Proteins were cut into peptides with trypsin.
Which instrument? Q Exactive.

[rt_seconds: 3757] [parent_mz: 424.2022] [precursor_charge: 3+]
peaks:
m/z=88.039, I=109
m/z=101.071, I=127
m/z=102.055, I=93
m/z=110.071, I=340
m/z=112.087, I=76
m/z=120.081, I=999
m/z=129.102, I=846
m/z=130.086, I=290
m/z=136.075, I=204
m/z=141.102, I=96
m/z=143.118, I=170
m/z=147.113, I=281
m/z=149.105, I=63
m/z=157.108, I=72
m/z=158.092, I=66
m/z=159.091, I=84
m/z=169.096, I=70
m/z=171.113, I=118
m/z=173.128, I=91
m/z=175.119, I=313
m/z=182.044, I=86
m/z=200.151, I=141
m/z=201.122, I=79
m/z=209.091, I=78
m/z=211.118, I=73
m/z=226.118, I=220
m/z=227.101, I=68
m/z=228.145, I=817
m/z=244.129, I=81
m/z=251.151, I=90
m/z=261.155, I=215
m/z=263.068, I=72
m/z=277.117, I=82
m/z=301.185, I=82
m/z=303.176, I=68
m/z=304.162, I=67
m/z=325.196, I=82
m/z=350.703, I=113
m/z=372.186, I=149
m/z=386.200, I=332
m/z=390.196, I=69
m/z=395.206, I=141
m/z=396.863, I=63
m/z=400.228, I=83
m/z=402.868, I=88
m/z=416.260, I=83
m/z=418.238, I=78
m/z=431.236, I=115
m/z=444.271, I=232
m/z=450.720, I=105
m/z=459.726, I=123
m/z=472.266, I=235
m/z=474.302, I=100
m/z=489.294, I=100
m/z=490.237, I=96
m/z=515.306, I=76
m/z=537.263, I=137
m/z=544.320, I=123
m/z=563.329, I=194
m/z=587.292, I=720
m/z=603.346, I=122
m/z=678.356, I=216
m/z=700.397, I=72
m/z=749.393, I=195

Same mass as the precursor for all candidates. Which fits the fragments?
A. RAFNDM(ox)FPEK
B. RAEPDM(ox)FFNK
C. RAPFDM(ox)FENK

Result: C, RAPFDM(ox)FENK. The counts of b and y ions that match are 2 for A, 3 for B and 8 for C.

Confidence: 99%
Peak identities:
mz,ion
88.039,imm. D
102.055,imm. E
112.087,imm. R-NH3
120.081,imm. F
129.102,y1-H2O
130.086,y1-NH3
147.113,y1
200.151,a2
211.118,b2-NH3
228.145,b2
244.129,y2-NH3
261.155,y2
325.196,b3
372.186,y3-H2O
390.196,y3
402.868,precursor-CH4SO^3+
444.271,a4
472.266,b4
537.263,y4
587.292,b5